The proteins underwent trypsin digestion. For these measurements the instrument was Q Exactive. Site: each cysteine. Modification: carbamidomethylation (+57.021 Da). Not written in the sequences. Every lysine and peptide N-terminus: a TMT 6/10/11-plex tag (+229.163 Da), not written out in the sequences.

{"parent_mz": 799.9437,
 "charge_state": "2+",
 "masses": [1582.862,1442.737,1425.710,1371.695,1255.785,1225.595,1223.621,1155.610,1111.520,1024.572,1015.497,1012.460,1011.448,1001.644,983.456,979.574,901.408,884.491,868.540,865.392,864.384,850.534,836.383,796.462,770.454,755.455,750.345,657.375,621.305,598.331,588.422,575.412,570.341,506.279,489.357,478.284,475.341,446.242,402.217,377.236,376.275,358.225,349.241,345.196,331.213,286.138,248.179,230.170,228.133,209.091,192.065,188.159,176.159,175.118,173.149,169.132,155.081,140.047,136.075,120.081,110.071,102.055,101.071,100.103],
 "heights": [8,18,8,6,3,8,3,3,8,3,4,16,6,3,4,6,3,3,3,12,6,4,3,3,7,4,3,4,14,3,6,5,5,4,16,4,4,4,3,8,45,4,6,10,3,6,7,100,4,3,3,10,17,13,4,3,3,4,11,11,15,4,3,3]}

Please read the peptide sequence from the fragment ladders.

Precursor (2+) at m/z 799.9437: neutral mass 1597.873 Da.

y-ion ladder, read starting at the C-terminus, from H2O plus a proton (19.018):
y1 376.275: +357.257 = K(+229.16)
y2 489.357: +113.082 = L/I
y3 588.422: +99.065 = V
Step from the final y ion to the whole peptide (MH+): 1010.46 = a stretch of undetermined residues

Stepping through the b ions from the N-terminus, beginning from a proton (1.007):
b1 377.236: +376.229 = F with the terminal +229.16
b2 506.279: +129.043 = E
b3 621.305: +115.026 = D
b4 750.345: +129.040 = E
b5 864.384: +114.039 = N
b6 1011.448: +147.064 = F
Between the last b ion and the whole peptide (MH+ - H2O): 569.42 = a stretch of undetermined residues

With a calculated mass of 1597.876 Da, FEDENFVLK is the matched peptide. The steps do not tell L from I, so the letters chosen there are not shown by the ladders.

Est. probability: 99%
Fragment annotation: E immonium (102.055), F immonium (120.081), tag ion (230.170), a1 (349.241), y1 (376.275), b1 (377.236), a2 (478.284), y2 (489.357), b2 (506.279), y3 (588.422), b3 (621.305), b4 (750.345), b5 (864.384), a6 (983.456), b6 (1011.448), b8 (1223.621)